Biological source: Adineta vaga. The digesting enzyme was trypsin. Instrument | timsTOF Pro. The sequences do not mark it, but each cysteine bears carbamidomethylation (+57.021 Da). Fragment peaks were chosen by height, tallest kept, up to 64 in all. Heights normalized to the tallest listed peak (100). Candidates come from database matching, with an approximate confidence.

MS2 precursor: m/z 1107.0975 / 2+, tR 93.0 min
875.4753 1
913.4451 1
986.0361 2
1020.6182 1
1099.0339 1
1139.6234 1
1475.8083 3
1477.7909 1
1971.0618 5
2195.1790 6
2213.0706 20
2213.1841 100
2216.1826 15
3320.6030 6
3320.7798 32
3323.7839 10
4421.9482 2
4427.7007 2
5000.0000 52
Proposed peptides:
* ELPVLWHQALLSFVQNYR [0.60]
Neutral mass: 2212.180 Da
Explained peaks:
  2213.1841 precursor
  1971.0618 y16
  986.0361 y16++
  913.4451 y7
  875.4753 b7
  1139.6234 y9